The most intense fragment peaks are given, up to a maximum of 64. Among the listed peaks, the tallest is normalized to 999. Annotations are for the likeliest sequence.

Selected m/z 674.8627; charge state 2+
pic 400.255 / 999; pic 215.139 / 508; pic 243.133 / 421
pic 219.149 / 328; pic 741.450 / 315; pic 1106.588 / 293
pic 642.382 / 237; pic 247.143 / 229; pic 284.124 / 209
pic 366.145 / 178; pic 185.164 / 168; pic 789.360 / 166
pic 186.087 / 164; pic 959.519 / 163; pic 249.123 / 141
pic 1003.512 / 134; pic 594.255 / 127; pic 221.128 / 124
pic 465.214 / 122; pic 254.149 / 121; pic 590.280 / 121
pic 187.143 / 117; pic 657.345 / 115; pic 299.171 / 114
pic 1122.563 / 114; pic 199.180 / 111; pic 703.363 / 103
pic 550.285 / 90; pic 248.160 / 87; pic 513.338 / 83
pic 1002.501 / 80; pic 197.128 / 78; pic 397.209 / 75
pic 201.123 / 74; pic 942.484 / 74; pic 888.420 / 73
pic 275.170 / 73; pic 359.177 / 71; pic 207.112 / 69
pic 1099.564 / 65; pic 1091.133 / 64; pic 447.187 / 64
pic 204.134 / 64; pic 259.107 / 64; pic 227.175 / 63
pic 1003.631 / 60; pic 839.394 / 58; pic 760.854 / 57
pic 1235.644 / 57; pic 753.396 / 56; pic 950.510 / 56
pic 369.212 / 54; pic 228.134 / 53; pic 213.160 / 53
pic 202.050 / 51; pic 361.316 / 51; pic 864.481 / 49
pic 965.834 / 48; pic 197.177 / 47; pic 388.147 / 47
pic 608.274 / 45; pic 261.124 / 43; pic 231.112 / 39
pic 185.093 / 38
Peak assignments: 400.255 -> y4, 513.338 -> y5, 642.382 -> y6, 741.450 -> y7, 959.519 -> y8, 1106.588 -> y9, 243.133 -> b2, 608.274 -> b4, 942.484 -> y8-NH3, 215.139 -> a2, 254.149 -> int PGV, 397.209 -> int EIPG, 447.187 -> int W(+31.99)VE, 465.214 -> int FW(+31.99)V, 594.255 -> int EFW(+31.99)V
Candidate peptides:
  LEFW(+31.99)VEIPGVK 90%
Modifications: dioxidation on W4; Precursor mass error: +2.5 ppm; Backbone bonds with an ion: 6 of 10; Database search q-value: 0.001; Precursor neutral mass: 1347.711 Da; Residues the ladder does not order: L1-E2, P8-K11

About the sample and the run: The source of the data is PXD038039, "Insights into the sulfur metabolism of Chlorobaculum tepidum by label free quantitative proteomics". The specimen is from Chlorobaculum tepidum TLS. Sample details: material: whole cell lysate; time: 40 hours post incubation. Digestion enzyme: trypsin. Method used for fragmentation: HCD.